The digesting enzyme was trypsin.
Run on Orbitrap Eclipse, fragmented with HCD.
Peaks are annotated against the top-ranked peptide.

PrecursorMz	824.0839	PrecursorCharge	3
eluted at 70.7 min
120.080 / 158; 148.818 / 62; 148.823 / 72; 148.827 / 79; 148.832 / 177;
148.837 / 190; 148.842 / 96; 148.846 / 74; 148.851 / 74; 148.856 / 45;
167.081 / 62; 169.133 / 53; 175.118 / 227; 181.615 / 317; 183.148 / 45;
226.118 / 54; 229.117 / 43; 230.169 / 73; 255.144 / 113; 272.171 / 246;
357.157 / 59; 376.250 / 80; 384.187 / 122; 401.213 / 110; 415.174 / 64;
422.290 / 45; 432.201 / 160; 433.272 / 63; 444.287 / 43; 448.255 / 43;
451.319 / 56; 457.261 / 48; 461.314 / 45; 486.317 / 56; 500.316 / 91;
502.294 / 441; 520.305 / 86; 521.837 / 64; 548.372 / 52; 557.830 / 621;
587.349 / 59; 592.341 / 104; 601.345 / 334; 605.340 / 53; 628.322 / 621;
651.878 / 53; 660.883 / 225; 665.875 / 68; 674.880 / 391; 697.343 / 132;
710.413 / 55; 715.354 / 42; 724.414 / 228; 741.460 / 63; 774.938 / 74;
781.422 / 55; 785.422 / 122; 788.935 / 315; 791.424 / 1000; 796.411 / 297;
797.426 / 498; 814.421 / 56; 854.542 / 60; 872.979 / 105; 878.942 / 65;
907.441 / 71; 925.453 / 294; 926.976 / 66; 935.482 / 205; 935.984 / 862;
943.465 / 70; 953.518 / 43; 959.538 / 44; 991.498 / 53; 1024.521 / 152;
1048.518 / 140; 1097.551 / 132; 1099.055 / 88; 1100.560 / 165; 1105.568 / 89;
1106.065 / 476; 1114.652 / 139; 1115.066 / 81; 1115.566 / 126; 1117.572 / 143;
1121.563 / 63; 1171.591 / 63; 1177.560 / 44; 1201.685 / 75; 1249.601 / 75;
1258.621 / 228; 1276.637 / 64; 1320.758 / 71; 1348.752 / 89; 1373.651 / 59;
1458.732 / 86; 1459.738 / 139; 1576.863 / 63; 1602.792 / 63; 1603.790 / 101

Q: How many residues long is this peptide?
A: 18 amino acid residues.

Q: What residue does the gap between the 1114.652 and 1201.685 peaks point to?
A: The gap equals 87.033 and corresponds to serine (S), which has a residue mass of 87.032.

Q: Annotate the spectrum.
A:
y1 +R	175.118
y2 +P	272.171
y3 +C[Carbamidomethyl]	432.201
y5 +PV	628.322
b1 +[TMTpro]-R	461.314
b6++	500.316
b7 +D	1114.652
b7++	557.830
b8 +S	1201.685
b8++	601.345
b9 +F	1348.752
b9++	674.880
b10++ +V	724.414
b11 +E	1576.863
b11++	788.935
y2-NH3	255.144
y3-NH3	415.174
y6-H3PO4	697.343
y7-H3PO4	796.411
y8-H3PO4	925.453
y9-H3PO4	1024.521
y10-H3PO4	1171.591
y11-H3PO4	1258.621
y12-H3PO4	1373.651
b4-NH3	741.460
b5-NH3	854.542
b8-H2O++	592.341
b9-H2O++	665.875
b13-H3PO4++	872.979
a9	1320.758
precursor-H3PO4+++	791.424
internal-VE	229.117
internal-PVC[Carbamidomethyl]	357.157
immonium F	120.080

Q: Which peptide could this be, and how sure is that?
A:
- [TMTpro]-RPLSIQDSFVEVS[Phospho]PVC[Carbamidomethyl]PR: confident

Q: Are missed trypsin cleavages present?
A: None were missed.